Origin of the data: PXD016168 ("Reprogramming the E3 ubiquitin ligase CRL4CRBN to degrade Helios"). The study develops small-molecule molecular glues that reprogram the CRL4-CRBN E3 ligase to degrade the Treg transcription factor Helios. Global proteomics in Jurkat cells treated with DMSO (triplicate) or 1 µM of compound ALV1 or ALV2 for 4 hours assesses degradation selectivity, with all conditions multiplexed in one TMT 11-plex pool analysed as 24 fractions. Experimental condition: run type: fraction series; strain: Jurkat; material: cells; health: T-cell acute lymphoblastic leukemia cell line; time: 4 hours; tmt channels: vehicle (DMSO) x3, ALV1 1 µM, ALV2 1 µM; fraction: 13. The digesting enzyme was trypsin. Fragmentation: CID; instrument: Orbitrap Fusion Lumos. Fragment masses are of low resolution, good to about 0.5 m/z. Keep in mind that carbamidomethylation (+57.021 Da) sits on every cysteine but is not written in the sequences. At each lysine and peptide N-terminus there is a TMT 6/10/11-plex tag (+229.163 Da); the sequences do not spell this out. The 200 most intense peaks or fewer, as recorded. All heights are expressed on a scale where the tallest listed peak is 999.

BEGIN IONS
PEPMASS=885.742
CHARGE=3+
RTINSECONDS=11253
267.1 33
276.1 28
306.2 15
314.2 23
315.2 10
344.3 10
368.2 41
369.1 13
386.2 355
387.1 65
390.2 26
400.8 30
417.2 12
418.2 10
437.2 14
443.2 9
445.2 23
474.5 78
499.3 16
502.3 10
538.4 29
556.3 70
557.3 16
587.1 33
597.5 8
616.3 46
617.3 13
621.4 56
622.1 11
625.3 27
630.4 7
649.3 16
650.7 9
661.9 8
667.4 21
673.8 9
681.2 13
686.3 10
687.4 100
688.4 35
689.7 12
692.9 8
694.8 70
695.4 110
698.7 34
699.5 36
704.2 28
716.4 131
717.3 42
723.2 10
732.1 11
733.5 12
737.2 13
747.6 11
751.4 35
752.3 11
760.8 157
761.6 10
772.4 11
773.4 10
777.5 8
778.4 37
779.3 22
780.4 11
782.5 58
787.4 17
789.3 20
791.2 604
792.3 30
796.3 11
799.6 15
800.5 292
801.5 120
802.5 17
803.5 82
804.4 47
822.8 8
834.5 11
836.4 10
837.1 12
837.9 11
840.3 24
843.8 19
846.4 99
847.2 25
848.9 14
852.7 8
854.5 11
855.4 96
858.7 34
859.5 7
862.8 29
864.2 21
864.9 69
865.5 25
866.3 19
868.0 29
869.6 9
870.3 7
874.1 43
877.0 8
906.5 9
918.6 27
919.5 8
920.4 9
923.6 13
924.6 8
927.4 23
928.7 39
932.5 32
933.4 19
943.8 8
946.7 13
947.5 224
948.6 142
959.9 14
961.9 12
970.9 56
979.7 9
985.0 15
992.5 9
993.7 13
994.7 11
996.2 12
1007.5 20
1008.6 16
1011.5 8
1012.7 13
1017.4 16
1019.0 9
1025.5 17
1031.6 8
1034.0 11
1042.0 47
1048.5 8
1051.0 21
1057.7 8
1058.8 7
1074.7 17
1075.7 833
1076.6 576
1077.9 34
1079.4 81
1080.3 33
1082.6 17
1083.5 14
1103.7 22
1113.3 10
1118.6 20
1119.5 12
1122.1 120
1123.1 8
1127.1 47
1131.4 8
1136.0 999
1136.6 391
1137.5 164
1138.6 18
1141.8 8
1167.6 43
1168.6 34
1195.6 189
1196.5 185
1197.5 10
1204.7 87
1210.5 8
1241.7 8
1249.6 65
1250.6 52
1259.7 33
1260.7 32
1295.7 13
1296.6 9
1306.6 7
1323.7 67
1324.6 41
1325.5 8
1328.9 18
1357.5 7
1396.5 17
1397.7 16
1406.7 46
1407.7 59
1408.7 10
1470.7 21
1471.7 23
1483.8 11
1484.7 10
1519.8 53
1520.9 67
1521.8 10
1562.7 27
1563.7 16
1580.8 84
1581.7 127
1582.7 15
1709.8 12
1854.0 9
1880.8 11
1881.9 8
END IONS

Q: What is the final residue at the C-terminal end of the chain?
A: T (threonine).

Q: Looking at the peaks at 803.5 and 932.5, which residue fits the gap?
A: The spacing comes out at 129.0. That corresponds to glutamate (E), residue mass 129.0.

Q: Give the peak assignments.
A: 368.2 -> y3-H2O; 369.1 -> y3-H2O M+1; 386.2 -> y3; 387.1 -> y3 M+1; 390.2 -> b1; 556.3 -> y5; 557.3 -> y5 M+1; 616.3 -> b3; 617.3 -> b3 M+1; 625.3 -> y11 2+; 687.4 -> b4; 688.4 -> b4 M+1; 716.4 -> y6; 717.3 -> y6 M+1; 760.8 -> b11 2+; 791.2 -> y14 2+; 800.5 -> b5; 801.5 -> b5 M+1; 803.5 -> y7; 804.4 -> y7 M+1; 928.7 -> y16 2+; 932.5 -> y8; 933.4 -> y8 M+1; 947.5 -> b6; 948.6 -> b6 M+1; 1075.7 -> b7; 1076.6 -> b7 M+1; 1079.4 -> y9; 1080.3 -> y9 M+1; 1136.0 -> b18 2+; 1136.6 -> y10; 1137.5 -> y10 M+1; 1249.6 -> y11; 1250.6 -> y11 M+1; 1259.7 -> b9; 1260.7 -> b9 M+1; 1406.7 -> b10; 1519.8 -> b11; 1580.8 -> y14

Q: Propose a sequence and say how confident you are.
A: CPEALFQPSFLGM(+15.99)ESCGIHET (99%)

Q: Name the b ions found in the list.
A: b1, b3, b4, b5, b6, b7, b9, b10, b11 and b18.